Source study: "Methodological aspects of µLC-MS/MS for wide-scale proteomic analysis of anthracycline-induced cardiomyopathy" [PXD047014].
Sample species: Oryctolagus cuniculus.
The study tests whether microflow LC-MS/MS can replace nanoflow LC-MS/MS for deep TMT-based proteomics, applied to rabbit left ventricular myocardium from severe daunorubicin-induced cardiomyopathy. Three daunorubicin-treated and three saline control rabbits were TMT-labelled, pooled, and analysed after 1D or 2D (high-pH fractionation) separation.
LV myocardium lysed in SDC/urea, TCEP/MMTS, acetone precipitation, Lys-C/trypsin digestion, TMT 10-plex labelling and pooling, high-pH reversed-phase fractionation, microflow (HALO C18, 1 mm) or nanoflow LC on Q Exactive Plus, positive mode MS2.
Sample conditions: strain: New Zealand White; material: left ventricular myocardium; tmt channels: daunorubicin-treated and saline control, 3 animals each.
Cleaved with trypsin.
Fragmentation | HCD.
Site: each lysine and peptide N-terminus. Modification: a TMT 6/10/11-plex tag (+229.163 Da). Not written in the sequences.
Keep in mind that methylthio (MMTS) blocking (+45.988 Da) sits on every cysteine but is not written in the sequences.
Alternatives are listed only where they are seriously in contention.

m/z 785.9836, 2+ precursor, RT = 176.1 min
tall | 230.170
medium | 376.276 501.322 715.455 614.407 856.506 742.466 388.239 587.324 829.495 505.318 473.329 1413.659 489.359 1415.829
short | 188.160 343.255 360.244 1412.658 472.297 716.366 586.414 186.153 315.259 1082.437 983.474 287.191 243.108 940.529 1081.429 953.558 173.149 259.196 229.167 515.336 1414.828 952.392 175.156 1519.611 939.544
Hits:
* GTLIQNPLEK (99%)
Modified residues: only the fixed ones
Precursor mass error: +1.9 ppm
Matched intensity: 71%
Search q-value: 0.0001
Protein: Fetuin B (FETUB, G1SEK8)
Protein positions: 271-280
Peak annotations:
ion	m/z
intact tag	230.170
int QN	243.108
a1	259.196
b1	287.191
a2	360.244
y1	376.276
b2	388.239
a3	473.329
b3	501.322
y2	505.318
a4	586.414
b4	614.407
y4	715.455
b5	742.466
y5	829.495
b6	856.506
y6-H2O	939.544
y6-NH3	940.529
b7	953.558
Probably co-isolated: LEDECSELK [z=2] - b2 472.297, y2 489.359, b3 587.324, b4 716.366, b6 952.392, y6 983.474, b7 1081.429